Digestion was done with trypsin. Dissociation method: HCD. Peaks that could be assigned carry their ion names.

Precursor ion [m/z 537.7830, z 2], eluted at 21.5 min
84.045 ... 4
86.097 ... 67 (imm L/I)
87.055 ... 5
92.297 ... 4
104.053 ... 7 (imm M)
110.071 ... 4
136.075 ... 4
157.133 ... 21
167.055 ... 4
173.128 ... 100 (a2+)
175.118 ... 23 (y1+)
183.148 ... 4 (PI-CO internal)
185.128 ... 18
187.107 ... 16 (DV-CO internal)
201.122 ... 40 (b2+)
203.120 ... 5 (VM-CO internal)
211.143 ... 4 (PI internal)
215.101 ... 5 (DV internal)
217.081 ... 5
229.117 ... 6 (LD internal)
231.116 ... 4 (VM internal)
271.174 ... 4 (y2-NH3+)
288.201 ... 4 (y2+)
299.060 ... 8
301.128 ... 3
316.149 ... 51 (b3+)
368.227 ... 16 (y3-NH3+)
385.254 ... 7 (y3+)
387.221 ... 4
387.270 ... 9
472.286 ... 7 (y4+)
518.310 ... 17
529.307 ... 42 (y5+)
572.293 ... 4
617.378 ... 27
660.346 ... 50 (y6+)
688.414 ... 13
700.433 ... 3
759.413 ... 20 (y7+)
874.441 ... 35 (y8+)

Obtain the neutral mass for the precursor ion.
Subtract 1.00728 from the m/z and multiply the result by 2: 1073.551 Da.

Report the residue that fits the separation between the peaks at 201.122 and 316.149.
Here the gap is 115.027, a match for aspartate (D) with its residue mass of 115.027.

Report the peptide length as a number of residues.
It has 10 residues.

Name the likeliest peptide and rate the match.
SLDVMGSPIR
Reliability: 99%

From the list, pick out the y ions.
y1, y2, y3, y4, y5, y6, y7 and y8.

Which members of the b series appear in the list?
b2 and b3.

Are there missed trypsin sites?
No site was missed.

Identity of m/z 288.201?
m/z: 288.201 | Ion: y2+ | Description: the last 2 residues (IR), charge 1+